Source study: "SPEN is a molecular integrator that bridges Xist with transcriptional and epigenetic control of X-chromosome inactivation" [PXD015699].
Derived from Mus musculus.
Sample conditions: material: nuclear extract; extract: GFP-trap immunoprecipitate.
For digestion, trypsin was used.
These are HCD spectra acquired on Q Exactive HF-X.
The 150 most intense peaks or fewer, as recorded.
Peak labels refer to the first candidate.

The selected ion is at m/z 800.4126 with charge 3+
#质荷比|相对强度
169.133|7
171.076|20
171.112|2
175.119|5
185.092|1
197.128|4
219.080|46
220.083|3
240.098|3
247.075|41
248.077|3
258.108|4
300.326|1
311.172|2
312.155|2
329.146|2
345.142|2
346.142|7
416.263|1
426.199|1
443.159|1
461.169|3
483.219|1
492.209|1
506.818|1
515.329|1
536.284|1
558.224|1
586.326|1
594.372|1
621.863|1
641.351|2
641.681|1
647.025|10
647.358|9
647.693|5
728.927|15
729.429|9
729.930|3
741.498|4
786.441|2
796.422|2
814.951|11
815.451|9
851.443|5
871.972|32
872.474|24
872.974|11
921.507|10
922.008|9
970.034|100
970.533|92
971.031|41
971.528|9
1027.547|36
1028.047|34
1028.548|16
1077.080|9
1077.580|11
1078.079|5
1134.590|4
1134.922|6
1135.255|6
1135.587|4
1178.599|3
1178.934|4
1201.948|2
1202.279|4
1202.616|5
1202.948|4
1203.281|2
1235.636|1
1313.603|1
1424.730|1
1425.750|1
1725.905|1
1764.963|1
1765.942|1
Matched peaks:
y17++ 970.034
y17++ isotope 970.533
a2 219.080
y17++ 2nd isotope 971.031
b2 247.075
y18++ 1027.547
y18++ isotope 1028.047
y15++ 871.972
y15++ isotope 872.474
y18++ 2nd isotope 1028.548
y12++ 728.927
y14++ 814.951
y15++ 2nd isotope 872.974
y19++ isotope 1077.580
y16++ 921.507
y16++ isotope 922.008
y12++ isotope 729.429
y19++ 1077.080
y17++ 3rd isotope 971.528
y14++ isotope 815.451
int. PV-CO 169.133
b3 346.142
y19++ 2nd isotope 1078.079
y1 175.119
y6 741.498
int. PV 197.128
b2 isotope 248.077
a2 isotope 220.083
y12++ 2nd isotope 729.930
b4 461.169
int. VDP 312.155
int. PVN 311.172
y13++ 786.441
y10++ 621.863
int. PVNGD 483.219
y3 416.263
y8++ 506.818
b5 558.224
y4 515.329
int. DPVN 426.199
b4-H2O 443.159
y15-NH3 1725.905
Hits:
1. DMVDPVNGDTLTERDIIVLQR: almost certain, 99%
Modifications: none
Source protein: Nitric oxide synthase-interacting protein (Nosip, Q9D6T0)
Neutral mass: 2398.216 Da
Residues the ladder does not order: D1-M2, T10-L11, T12-E13, R14-D15, L19-Q20